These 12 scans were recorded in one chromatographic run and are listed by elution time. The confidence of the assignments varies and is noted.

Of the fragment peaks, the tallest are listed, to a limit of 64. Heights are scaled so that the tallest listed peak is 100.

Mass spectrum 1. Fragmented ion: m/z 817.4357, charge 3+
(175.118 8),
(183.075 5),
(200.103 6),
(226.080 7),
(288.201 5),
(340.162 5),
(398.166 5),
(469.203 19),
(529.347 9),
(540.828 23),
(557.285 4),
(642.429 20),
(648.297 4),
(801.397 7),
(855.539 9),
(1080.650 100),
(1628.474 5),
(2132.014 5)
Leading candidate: QASQAMLAQANQQPQNVLQLLR [good, 90%]
Fragment matches:
* 175.12 = y1
* 183.08 = b2-17
* 200.10 = b2
* 288.20 = y2
* 340.16 = int(PQN)
* 398.17 = b4-17
* 469.20 = b5-17
* 529.35 = y4
* 540.83 = y9^2
* 642.43 = y5
* 801.40 = b8
* 855.54 = y7
* 1080.65 = y9

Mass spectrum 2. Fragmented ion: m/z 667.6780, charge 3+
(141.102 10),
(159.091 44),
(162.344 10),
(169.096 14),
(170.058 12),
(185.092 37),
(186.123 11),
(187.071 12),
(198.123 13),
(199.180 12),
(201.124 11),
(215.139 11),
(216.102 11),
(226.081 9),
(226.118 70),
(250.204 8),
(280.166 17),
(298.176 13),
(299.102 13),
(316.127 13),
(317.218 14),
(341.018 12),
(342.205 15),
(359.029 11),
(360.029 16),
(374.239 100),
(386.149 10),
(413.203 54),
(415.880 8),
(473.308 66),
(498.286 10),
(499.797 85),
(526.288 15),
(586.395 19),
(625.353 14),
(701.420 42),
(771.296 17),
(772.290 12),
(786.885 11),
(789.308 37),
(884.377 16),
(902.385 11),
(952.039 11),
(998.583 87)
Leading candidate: WEEGGETLTPSLDLVGK[Carbamidomethyl]I [fair, 75%]; or anything else [speculative, 25%]
Fragment matches:
* 159.09 = immonium W
* 185.09 = int(PS)
* 187.07 = int(EG)
* 201.12 = int(SL)
* 215.14 = int(TL)
* 280.17 = int(PSL-18)
* 298.18 = int(PSL)
* 316.13 = b2
* 317.22 = y2
* 342.21 = y6-18^2
* 374.24 = y3
* 413.20 = int(PSLD)
* 473.31 = y4
* 499.80 = y9^2
* 526.29 = int(PSLDL)
* 586.40 = y5
* 625.35 = int(PSLDLV)
* 701.42 = y6
* 771.30 = b7-18
* 789.31 = b7
* 884.38 = b8-18
* 902.39 = b8
* 998.58 = y9

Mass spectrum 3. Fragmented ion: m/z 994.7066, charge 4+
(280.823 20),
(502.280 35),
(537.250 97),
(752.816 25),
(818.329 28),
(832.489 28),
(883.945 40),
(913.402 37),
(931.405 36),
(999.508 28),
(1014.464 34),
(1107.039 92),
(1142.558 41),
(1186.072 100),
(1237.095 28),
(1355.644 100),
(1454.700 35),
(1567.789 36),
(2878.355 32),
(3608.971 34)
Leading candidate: EYTEHASITDGGNETSASEMVQALVNDYK[Carbamidomethyl]QISSESK [speculative, 35%]; or anything else [fair, 65%]
Fragment matches:
* 537.25 = y5
* 752.82 = b14^2
* 818.33 = b7
* 883.95 = y15^2
* 913.40 = b8-18
* 931.41 = b8
* 1107.04 = y19^2
* 1142.56 = y20^2
* 1186.07 = y21^2
* 1355.64 = y11
* 1454.70 = y12
* 1567.79 = y13

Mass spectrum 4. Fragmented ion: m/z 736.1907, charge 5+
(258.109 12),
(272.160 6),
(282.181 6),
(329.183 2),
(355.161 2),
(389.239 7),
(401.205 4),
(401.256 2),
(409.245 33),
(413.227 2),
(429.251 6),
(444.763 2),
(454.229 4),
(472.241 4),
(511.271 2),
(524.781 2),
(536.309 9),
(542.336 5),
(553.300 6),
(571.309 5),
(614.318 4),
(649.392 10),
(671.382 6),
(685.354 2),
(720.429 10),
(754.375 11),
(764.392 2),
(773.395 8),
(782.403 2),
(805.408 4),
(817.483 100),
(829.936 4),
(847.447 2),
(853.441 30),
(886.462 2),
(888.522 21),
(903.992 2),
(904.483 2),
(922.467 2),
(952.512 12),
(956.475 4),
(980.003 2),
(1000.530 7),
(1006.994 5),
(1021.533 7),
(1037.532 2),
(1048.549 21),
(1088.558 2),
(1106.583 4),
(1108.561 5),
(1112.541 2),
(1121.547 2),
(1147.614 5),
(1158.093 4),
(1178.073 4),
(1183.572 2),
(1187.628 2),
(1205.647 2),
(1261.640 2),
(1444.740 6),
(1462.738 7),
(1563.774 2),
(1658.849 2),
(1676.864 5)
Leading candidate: TLGEAVSFVEEVKSSIPAADKAEAVVC[Carbamidomethyl]APALFLEK via the M+1 peak [firm, 99%]
Fragment matches:
* 258.11 = int(GEA)
* 272.16 = b3
* 282.18 = int(IPA)
* 329.18 = int(KAE)
* 355.16 = int(PAAD)
* 389.24 = y3
* 401.21 = b4
* 409.25 = y7^2
* 429.25 = int(PALF)
* 444.76 = y8^2
* 454.23 = b5-18
* 472.24 = b5
* 524.78 = y9^2
* 536.31 = y4
* 542.34 = int(PALFL)
* 553.30 = b6-18
* 571.31 = b6
* 649.39 = y5
* 671.38 = int(PALFLE)
* 720.43 = y6
* 773.40 = b15-18^2
* 782.40 = b15^2
* 805.41 = b8
* 817.48 = y7
* 829.94 = b16-18^2
* 886.46 = b9-18
* 888.52 = y8
* 904.48 = b9
* 1000.53 = y19^2
* 1048.55 = y9
* 1106.58 = b22-18^2
* 1147.61 = y10
* 1261.64 = b12
* 1563.77 = b15
* 1658.85 = b16-18
* 1676.86 = b16

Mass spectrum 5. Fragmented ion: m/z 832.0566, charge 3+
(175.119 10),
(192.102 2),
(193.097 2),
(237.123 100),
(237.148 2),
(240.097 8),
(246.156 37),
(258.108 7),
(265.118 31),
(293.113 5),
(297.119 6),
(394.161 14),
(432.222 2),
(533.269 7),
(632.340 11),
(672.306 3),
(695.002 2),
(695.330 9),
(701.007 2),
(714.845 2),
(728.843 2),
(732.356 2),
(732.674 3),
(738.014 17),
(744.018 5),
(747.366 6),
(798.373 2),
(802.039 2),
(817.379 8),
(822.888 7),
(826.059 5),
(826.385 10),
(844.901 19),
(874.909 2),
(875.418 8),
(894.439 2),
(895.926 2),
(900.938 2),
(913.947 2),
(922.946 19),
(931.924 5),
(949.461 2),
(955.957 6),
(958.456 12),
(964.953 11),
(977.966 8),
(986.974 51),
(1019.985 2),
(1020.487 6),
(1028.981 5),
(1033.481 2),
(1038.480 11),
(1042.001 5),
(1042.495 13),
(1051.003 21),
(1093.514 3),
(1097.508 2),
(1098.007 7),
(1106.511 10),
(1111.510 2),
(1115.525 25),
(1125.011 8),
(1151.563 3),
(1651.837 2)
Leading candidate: no confident match

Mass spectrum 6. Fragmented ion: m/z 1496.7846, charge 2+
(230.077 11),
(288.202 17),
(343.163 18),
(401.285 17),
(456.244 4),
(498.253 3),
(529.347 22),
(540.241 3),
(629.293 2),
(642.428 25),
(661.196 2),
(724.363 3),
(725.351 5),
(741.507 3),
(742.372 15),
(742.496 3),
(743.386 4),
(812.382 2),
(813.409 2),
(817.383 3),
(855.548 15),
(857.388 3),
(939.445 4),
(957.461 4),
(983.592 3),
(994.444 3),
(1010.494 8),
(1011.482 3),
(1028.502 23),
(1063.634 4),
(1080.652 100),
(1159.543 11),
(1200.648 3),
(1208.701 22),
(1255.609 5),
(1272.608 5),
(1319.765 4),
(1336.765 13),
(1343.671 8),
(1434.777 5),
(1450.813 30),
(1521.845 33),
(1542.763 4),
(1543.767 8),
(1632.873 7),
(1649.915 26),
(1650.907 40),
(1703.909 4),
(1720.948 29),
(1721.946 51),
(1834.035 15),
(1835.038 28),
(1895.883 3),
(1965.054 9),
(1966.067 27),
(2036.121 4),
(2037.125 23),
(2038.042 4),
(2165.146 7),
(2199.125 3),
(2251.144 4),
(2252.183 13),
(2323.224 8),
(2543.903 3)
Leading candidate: N[Deamidated]NILSQASQAMLAQANQQPQNVLQLLR [tentative, 55%]; or NN[Deamidated]ILSQASQAMLAQANQQPQNVLQLLR [tentative, 45%]
The fragments leave the site open.
Fragment matches for the leading candidate:
* 230.08 = b2
* 288.20 = y2
* 343.16 = b3
* 401.29 = y3
* 456.24 = b4
* 529.35 = y4
* 642.43 = y5
* 724.36 = b7-18
* 725.35 = b7-17
* 741.51 = y6
* 742.37 = b7
* 812.38 = b8-17
* 855.55 = y7
* 939.45 = b9-18
* 957.46 = b9
* 983.59 = y8
* 1010.49 = b10-18
* 1011.48 = b10-17
* 1028.50 = b10
* 1063.63 = y9-17
* 1080.65 = y9
* 1159.54 = b11
* 1208.70 = y10
* 1255.61 = b12-17
* 1272.61 = b12
* 1319.77 = y11-17
* 1336.77 = y11
* 1343.67 = b13
* 1450.81 = y12
* 1521.85 = y13
* 1542.76 = b15
* 1632.87 = y14-17
* 1649.92 = y14
* 1650.91 = y14 iso1
* 1703.91 = y15-17
* 1720.95 = y15
* 1721.95 = y15 iso1
* 1834.04 = y16
* 1835.04 = y16 iso1
* 1895.88 = b18-17
* 1965.05 = y17
* 2036.12 = y18

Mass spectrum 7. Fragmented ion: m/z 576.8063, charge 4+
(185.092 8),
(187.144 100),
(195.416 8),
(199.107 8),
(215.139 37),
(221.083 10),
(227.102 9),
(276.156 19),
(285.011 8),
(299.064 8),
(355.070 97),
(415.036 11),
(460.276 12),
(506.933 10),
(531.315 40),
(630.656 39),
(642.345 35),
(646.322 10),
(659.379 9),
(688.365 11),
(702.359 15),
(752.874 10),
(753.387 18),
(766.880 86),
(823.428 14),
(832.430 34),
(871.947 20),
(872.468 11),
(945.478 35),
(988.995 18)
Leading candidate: ITLSPEGAQLLLEEIQAALKE with a calcium ion in place of two protons (+37.947 Da) (unlocalised) [tentative, 40%]; or anything else [tentative, 60%]
Fragment matches:
* 185.09 = int(SP)
* 187.14 = a2
* 199.11 = int(PE-28)
* 215.14 = b2
* 227.10 = int(PE)
* 276.16 = y2
* 460.28 = y4
* 531.32 = y5
* 642.35 = y6-17
* 659.38 = y6
* 823.43 = y15-18^2
* 832.43 = y15^2
* 945.48 = y17^2
* 989.00 = y18^2

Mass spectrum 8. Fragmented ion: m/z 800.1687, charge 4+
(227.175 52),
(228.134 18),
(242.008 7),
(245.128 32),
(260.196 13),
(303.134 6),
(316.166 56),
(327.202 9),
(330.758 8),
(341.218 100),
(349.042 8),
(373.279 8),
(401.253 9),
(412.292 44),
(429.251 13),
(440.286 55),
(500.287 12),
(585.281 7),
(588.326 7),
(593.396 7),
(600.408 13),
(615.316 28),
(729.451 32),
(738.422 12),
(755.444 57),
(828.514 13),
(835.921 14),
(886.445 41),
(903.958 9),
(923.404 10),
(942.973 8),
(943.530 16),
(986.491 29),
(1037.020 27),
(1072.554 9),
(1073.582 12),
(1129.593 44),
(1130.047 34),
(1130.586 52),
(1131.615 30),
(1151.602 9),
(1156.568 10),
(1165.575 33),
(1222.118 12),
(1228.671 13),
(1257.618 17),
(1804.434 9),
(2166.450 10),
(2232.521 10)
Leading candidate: ILNVPFAIADATSLTEAGYVGEDVENILLK with a sodium ion in place of a proton (+21.982 Da) (unlocalised) [good, 90%]
Fragment matches:
* 227.18 = b2
* 228.13 = int(LN)
* 245.13 = int(PF)
* 260.20 = y2
* 316.17 = int(PFA)
* 327.20 = int(LNV)
* 341.22 = b3
* 373.28 = y3
* 412.29 = a4
* 429.25 = int(PFAI)
* 440.29 = b4
* 500.29 = int(PFAIA)
* 600.41 = y5
* 615.32 = int(PFAIAD)
* 729.45 = y6
* 738.42 = b7-17
* 755.44 = b7
* 828.51 = y7
* 835.92 = y15^2
* 886.45 = y16^2
* 942.97 = y17^2
* 943.53 = y8
* 986.49 = y18^2
* 1037.02 = y19^2
* 1072.55 = y20^2
* 1129.59 = y10
* 1130.05 = y21^2
* 1130.59 = y10 iso1
* 1156.57 = y22-18^2
* 1165.58 = y22^2
* 1222.12 = y23^2
* 1228.67 = y11
* 1257.62 = y24^2

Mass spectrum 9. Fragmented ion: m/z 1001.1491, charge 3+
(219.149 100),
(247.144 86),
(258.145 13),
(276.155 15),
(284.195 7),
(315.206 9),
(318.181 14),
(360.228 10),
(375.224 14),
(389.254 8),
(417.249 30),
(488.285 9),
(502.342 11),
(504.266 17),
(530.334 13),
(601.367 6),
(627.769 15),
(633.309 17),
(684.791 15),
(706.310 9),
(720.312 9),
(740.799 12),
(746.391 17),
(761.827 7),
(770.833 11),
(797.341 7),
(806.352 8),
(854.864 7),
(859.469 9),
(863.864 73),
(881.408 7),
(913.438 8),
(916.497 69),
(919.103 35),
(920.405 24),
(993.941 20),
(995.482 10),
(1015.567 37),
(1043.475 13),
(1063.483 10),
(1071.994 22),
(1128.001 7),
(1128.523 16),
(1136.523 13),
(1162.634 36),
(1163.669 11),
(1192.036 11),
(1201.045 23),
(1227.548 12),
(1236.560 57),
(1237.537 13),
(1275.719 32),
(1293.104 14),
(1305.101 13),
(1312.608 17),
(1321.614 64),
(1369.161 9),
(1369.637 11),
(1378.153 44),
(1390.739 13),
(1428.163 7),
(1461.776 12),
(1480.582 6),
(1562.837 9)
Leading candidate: FVIGLAEENQDNATADLFVGLIEEVEK plus a calcium ion in place of two protons (+37.947 Da), site not determined [good, 90%]
Fragment matches:
* 219.15 = a2
* 247.14 = b2
* 258.15 = y2-18
* 276.16 = y2
* 284.20 = int(IGL)
* 360.23 = b3
* 375.22 = y3
* 389.25 = a4
* 417.25 = b4
* 502.34 = a5
* 504.27 = y4
* 530.33 = b5
* 601.37 = b6
* 633.31 = y5
* 746.39 = y6
* 881.41 = y24^3
* 916.50 = y8
* 919.10 = y25^3
* 995.48 = p-17^3
* 1015.57 = y9
* 1063.48 = y19-17^2
* 1071.99 = y19^2
* 1128.00 = y20-17^2
* 1136.52 = y20^2
* 1162.63 = y10
* 1192.04 = y21-18^2
* 1201.05 = y21^2
* 1227.55 = y22-18^2
* 1236.56 = y22^2
* 1275.72 = y11
* 1293.10 = y23^2
* 1312.61 = y24-18^2
* 1321.61 = y24^2
* 1369.16 = y25-18^2
* 1369.64 = y25-17^2
* 1378.15 = y25^2
* 1390.74 = y12
* 1461.78 = y13
* 1562.84 = y14

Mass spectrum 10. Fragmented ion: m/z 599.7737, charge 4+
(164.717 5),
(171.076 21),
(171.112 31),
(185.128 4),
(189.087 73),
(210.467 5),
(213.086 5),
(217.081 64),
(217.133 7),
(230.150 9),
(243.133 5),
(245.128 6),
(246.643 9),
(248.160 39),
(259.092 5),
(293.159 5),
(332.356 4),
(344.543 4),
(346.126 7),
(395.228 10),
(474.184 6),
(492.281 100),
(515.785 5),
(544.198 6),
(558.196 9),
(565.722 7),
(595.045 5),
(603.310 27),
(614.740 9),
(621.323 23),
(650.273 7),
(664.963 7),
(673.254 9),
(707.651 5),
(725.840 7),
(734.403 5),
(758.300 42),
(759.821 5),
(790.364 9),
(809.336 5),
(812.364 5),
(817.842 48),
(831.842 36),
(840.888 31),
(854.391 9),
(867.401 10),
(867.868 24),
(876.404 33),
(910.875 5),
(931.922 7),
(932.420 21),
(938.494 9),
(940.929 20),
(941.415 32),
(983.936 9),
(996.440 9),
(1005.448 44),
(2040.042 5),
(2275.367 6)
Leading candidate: GISEEEATEMIVMGFIEPFTK with a calcium ion in place of two protons (+37.947 Da) (unlocalised) [good, 90%]
Fragment matches:
* 171.11 = b2
* 189.09 = int(SE-28)
* 217.08 = int(SE)
* 217.13 = int(PF-28)
* 230.15 = a3
* 243.13 = int(IE)
* 245.13 = int(PF)
* 246.64 = y4^2
* 248.16 = y2
* 259.09 = int(EE)
* 346.13 = int(SEE)
* 395.23 = y3
* 492.28 = y4
* 603.31 = y5-18
* 621.32 = y5
* 734.40 = y6
* 790.36 = y13^2
* 840.89 = y14^2
* 867.40 = y15-18^2
* 876.40 = y15^2
* 931.92 = y16-18^2
* 932.42 = y16-17^2
* 938.49 = y8
* 940.93 = y16^2
* 996.44 = y17-18^2
* 1005.45 = y17^2

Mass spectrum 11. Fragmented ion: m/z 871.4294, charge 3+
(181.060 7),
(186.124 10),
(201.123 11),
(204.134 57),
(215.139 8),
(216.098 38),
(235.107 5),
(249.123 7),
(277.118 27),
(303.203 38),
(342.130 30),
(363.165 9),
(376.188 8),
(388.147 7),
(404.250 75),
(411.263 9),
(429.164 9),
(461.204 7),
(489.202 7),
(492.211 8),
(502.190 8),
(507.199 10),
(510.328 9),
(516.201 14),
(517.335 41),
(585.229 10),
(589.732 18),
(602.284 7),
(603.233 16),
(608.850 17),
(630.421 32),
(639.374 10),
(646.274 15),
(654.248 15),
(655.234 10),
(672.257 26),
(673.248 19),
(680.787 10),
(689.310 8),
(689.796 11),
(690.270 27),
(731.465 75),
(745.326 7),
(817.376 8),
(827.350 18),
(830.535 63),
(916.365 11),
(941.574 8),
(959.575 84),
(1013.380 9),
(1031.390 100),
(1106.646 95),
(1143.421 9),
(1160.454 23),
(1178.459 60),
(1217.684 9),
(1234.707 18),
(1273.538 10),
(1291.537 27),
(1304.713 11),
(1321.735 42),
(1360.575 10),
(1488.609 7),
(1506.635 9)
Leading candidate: AN[Deamidated]GGSNTSPEDFLSQFEVTLLTVGK [good, 95%]
Fragment matches:
* 186.12 = y2-18
* 201.12 = int(LS)
* 204.13 = y2
* 215.14 = int(TL)
* 216.10 = a3
* 249.12 = int(FE-28)
* 277.12 = int(FE)
* 303.20 = y3
* 342.13 = int(PED)
* 363.17 = int(SQF)
* 376.19 = int(DFL)
* 388.15 = b5
* 404.25 = y4
* 429.16 = int(SPED)
* 489.20 = int(PEDF)
* 492.21 = int(SQFE)
* 502.19 = b6
* 517.34 = y5
* 585.23 = b7-18
* 602.28 = int(PEDFL)
* 603.23 = b7
* 608.85 = y11-18^2
* 630.42 = y6
* 672.26 = b8-18
* 673.25 = b8-17
* 689.31 = int(PEDFLS)
* 690.27 = b8
* 731.47 = y7
* 830.54 = y8
* 916.37 = b10
* 941.57 = y9-18
* 959.58 = y9
* 1013.38 = b11-18
* 1031.39 = b11
* 1106.65 = y10
* 1160.45 = b12-18
* 1178.46 = b12
* 1217.68 = y11-17
* 1234.71 = y11
* 1273.54 = b13-18
* 1291.54 = b13
* 1304.71 = y12-17
* 1321.74 = y12
* 1360.58 = b14-18
* 1506.64 = b15

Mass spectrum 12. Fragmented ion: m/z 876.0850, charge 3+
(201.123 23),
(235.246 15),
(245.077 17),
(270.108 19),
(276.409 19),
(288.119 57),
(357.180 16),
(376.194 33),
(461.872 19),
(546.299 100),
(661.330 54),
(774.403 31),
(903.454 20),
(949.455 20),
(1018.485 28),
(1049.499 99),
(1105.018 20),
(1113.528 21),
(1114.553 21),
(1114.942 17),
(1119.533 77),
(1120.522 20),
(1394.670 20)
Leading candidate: ATDLQSIQDEISALTDEIDGISNR with a sodium ion in place of a proton (+21.982 Da); the site is not settled [tentative, 40%]; or anything else [tentative, 60%]
Fragment matches:
* 201.12 = int(SI)
* 245.08 = int(DE)
* 270.11 = b3-18
* 288.12 = b3
* 357.18 = int(DLQ)
* 376.19 = y3
* 546.30 = y5
* 661.33 = y6
* 774.40 = y7
* 903.45 = y8
* 949.46 = y17^2
* 1018.49 = y9
* 1049.50 = y19^2
* 1105.02 = y20-17^2
* 1113.53 = y20^2
* 1119.53 = y10

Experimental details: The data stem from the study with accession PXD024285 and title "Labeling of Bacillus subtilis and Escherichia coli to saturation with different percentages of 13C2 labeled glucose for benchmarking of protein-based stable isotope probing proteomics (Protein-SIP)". Species in the dataset: Escherichia coli and Bacillus subtilis subsp. subtilis 6051-HGW. Cell pellets lysed in SDS/DTT buffer at 95 °C, FASP tryptic digestion; 400-800 ng peptides on C18 precolumn and 50 cm PepMap C18 column, 140 min gradient, Q Exactive Plus, MS1 resolution 70,000, data-dependent MS/MS. Digested with trypsin. Fragment spectra were generated by HCD and measured on Q Exactive Plus.